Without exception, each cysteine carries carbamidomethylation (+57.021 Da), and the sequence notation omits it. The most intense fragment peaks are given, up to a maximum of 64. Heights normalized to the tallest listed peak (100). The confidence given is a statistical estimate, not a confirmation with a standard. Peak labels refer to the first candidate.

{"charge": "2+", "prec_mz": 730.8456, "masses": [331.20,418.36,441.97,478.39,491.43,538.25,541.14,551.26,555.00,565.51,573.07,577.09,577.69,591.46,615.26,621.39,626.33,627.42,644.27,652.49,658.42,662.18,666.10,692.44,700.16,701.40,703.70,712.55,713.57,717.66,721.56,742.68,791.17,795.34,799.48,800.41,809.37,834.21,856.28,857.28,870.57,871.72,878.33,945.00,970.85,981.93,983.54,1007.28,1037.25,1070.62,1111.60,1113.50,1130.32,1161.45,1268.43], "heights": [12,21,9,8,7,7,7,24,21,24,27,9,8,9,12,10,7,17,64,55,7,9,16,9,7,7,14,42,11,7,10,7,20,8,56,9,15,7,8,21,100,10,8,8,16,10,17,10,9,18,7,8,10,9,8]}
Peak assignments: 331.20 = y3 | 418.36 = y4 | 478.39 = b4 | 565.51 = y5 | 591.46 = b5 | 644.27 = b6-H2O | 652.49 = y6 | 662.18 = b6 | 799.48 = y7 | 800.41 = y7 13C | 809.37 = b7 | 870.57 = y8 | 871.72 = y8 13C | 878.33 = b8-H2O | 983.54 = y9 | 1070.62 = y10 | 1113.50 = b10-NH3
Sequence: ETCSIAFSFSGVR, secure
Modifications: only the fixed ones
Molecular formula: C63H97N17O21S
Calculated mass: 1459.6766 Da
Bonds covered: 8 of 12
Observed mass: 1459.677 Da
Residues whose order the peaks leave open: E1-C3, G11-R13

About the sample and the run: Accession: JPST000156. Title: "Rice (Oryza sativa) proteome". The analysed material came from Oryza sativa. Sample conditions: material: undifferentiated cultured cells; extract: tryptic digest. Protein digestion was performed with trypsin. Acquisition instrument: LTQ Orbitrap. The fragment scans are low resolution (about ±0.5 m/z).